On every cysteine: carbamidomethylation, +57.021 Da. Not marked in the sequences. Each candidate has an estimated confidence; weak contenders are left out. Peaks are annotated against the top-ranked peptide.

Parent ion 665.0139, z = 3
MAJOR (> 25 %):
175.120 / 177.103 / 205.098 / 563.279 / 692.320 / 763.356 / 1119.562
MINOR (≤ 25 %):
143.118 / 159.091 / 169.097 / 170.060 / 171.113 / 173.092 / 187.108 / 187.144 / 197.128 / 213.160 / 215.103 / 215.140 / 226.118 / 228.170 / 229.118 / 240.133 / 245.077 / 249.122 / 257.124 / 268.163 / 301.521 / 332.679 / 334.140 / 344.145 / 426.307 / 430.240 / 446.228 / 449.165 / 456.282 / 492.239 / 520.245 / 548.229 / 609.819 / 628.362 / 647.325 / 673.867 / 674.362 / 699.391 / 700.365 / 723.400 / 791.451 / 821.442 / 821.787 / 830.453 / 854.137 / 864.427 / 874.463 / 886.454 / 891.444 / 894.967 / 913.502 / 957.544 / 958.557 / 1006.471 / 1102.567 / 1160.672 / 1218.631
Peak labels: AT internal 173.092, y1 175.120, a2 177.103, DV-CO internal 187.108, b2 205.098, VL internal 213.160, DV internal 215.103, VK internal 228.170, LD internal 229.118, ED internal 245.077, b3 334.140, EDV internal 344.145, VVKV internal 426.307, y8^2+ 446.228, b4 449.165, KVLD internal 456.282, y4 492.239, b5 548.229, y5 563.279, y11^2+ 609.819, y12^2+ 673.867, y6 692.320, y13^2+ 723.400, y7 763.356, y15-H2O^2+ 821.442, y15^2+ 830.453, b8 874.463, y16-NH3^2+ 886.454, y8 891.444, y16^2+ 894.967, y9 1006.471, b10 1102.567, y10 1119.562, y11 1218.631
Likeliest peptide: GFEDVVKVLDKAEATSER (99%)
Mods: none
Theoretical neutral mass: 1992.0164 Da
Mass error: +1.7 ppm
Explained intensity: 70%
Cleavages seen: 14 of 17
Source protein: Xaa-Pro aminopeptidase (OGH68_18235, A0ABY6IHQ5)
Neutral mass: 1992.020 Da

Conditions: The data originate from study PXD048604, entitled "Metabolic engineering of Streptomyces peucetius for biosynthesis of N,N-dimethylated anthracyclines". The biological source of the sample is Streptomyces peucetius subsp. caesius. Proteins were digested with trypsin. These are HCD spectra acquired on Q Exactive HF.